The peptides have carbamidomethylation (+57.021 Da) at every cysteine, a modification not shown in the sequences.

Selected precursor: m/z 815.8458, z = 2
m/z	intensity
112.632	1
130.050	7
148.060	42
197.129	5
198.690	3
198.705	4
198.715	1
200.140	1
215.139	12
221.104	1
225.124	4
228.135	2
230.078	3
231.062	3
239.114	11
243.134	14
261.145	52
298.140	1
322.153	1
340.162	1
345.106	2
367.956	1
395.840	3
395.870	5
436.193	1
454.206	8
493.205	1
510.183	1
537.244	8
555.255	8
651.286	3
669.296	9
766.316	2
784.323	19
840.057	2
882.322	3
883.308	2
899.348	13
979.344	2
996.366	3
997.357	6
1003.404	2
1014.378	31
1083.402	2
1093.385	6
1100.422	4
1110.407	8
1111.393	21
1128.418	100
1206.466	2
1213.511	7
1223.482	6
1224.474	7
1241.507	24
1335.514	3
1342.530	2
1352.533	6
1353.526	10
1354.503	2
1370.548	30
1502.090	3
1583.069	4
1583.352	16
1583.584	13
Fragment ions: {"130.050": "y1-H2O", "148.060": "y1", "200.140": "internal-NL-CO", "221.104": "b2-H2O", "228.135": "internal-NL", "230.078": "internal-ND", "231.062": "internal-DD", "239.114": "b2", "243.134": "y2-H2O", "261.145": "y2", "322.153": "b3-H2O", "340.162": "b3", "345.106": "internal-NDD", "436.193": "b4-H2O", "454.206": "b4", "537.244": "b5-H2O", "555.255": "b5", "651.286": "b6-H2O", "669.296": "b6", "766.316": "b7-H2O", "784.323": "b7", "882.322": "b8-NH3", "899.348": "b8", "996.366": "b9-H2O", "997.357": "b9-NH3", "1014.378": "b9", "1100.422": "a10", "1110.407": "b10-H2O", "1111.393": "b10-NH3", "1128.418": "b10", "1213.511": "a11", "1223.482": "b11-H2O", "1224.474": "b11-NH3", "1241.507": "b11", "1352.533": "b12-H2O", "1353.526": "b12-NH3", "1370.548": "b12"}
Candidate: HTTNTNDDDNLELE, confident
Modifications: none
Elemental formula: C64H99N19O31
Calculated mass: 1629.6754 Da
Error: +1.0 ppm
Protein match: Smp_201600 (G4VCZ2)
Observed mass: 1629.677 Da
Cleavage: one end was not made by the enzyme

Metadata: The biological source of the sample is Schistosoma mansoni. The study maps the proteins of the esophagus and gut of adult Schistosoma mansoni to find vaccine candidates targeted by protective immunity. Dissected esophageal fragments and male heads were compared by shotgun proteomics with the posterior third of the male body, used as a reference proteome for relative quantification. Recorded for this sample: material: esophageal fragment; time: adult, 45 days after mouse infection. Proteolysis was carried out with trypsin.